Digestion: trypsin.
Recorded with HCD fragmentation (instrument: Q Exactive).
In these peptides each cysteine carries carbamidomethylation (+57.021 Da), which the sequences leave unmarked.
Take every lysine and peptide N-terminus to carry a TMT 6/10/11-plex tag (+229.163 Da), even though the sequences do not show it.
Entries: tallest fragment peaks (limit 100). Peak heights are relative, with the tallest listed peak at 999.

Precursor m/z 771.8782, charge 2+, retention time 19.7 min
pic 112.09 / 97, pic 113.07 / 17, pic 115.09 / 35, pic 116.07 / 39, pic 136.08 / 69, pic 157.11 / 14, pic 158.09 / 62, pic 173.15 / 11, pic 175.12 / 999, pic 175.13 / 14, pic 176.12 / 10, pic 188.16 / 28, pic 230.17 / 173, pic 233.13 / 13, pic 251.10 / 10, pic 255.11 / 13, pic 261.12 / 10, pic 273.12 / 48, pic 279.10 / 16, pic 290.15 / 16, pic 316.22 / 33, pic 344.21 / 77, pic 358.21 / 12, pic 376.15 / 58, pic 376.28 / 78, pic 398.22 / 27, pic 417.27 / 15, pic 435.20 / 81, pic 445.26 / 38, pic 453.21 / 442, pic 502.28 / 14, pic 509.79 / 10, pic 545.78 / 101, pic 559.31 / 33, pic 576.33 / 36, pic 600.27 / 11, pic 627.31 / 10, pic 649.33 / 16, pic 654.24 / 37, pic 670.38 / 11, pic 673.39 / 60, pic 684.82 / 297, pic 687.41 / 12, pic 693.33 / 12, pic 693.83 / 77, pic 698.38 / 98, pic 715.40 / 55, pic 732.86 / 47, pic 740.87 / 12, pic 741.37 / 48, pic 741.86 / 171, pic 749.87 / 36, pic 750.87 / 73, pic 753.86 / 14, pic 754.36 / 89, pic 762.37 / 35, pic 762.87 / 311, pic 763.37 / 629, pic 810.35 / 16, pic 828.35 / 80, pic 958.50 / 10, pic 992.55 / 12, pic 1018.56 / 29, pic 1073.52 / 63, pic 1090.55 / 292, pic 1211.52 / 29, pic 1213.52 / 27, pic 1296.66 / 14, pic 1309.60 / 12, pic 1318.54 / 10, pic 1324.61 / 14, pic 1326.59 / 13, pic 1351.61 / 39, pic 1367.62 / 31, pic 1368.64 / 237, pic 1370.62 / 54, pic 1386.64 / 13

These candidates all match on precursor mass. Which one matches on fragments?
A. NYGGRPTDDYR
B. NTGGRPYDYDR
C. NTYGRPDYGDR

B

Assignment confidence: very strong, 99%
Identified fragments:
112.09: imm R-NH3
136.08: imm Y
157.11: y1-H2O
158.09: y1-NH3
175.12: y1
230.17: tag ion
233.13: internal PY-CO
251.10: internal YD-CO
261.12: internal PY
273.12: y2-NH3
279.10: internal YD
290.15: y2
316.22: a1
344.21: b1
358.21: b5 2+
376.15: internal PYD
398.22: b6-NH3 2+
417.27: a2
435.20: y3-H2O
445.26: b2
453.21: y3
502.28: b3
545.78: b8 2+
559.31: b4
600.27: y10 2+
627.31: b9 2+
654.24: internal PYDYD
684.82: b10 2+
687.41: a5
698.38: b5-NH3
715.40: b5
762.87: p-H2O 2+
763.37: p-NH3 2+
810.35: y6-H2O
828.35: y6
958.50: b7-NH3
1073.52: b8-NH3
1090.55: b8
1351.61: b10-NH3
1368.64: b10